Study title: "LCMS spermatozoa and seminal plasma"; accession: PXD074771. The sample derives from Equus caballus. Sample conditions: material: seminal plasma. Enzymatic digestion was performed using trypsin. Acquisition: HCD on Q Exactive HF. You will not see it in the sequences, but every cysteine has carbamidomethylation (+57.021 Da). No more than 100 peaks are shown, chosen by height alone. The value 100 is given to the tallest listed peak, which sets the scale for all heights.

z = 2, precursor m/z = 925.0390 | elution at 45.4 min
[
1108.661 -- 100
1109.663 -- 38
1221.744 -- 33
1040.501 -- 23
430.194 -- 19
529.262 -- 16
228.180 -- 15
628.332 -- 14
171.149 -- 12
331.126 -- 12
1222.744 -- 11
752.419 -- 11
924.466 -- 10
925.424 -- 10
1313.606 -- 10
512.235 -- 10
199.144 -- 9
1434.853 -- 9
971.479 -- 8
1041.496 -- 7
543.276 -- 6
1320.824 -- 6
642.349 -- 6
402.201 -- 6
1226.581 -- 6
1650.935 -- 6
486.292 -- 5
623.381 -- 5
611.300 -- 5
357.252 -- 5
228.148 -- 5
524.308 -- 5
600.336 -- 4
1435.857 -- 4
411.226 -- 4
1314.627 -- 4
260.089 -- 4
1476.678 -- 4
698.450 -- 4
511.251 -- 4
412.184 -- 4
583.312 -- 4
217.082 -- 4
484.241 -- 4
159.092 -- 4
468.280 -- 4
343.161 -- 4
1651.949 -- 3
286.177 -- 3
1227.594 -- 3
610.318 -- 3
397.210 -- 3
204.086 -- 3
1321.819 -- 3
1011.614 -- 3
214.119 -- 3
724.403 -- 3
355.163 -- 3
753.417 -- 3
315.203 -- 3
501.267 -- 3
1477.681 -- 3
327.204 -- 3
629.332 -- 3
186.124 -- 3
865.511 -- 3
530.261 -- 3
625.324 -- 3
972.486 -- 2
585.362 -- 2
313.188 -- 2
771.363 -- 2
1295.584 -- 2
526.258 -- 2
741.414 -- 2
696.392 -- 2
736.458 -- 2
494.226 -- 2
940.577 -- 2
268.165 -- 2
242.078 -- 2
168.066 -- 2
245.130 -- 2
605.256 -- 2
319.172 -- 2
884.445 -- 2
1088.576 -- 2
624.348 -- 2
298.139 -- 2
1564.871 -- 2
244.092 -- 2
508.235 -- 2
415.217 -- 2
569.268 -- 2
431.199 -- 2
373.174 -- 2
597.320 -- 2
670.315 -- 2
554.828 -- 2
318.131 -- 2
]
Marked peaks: 1108.661 y10, 1109.663 y10 isotope, 1221.744 y11, 430.194 VSEN internal, 529.262 b5, 628.332 b6, 171.149 a2, 331.126 SEN internal, 1222.744 y11 isotope, 512.235 b5-NH3, 199.144 b2, 1434.853 y13, 1320.824 y12, 1650.935 y15, 486.292 y4, 623.381 PALELV internal, 611.300 b6-NH3, 357.252 y3, 524.308 PALEL internal, 600.336 a6, 1435.857 y13 isotope, 411.226 PALE internal, 698.450 y6, 511.251 b5-H2O, 217.082 SE internal, 468.280 y4-H2O, 343.161 ENV internal, 1651.949 y15 isotope, 286.177 b3, 610.318 b6-H2O, 397.210 b4-H2O, 1321.819 y12 isotope, 1011.614 y9, 214.119 NV internal, 501.267 a5, 327.204 NVI internal, 629.332 b6 isotope, 186.124 NV-CO internal, 530.261 b5 isotope, 585.362 y5, 741.414 b7, 940.577 y8, 268.165 b3-H2O, 244.092 EN internal, 415.217 b4, 431.199 VSEN internal isotope, 554.828 y10²⁺
Likeliest peptide: VVSENVIPALELVEPIK, probability 0.99
PTMs: none
Intensity explained: 64%
Bond coverage: 12 of 16
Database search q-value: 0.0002
Protein match: Prosaposin (PSAP, F6YQM5)
Position in protein: 287-303
Order taken from the database: L10-E11, P15-K17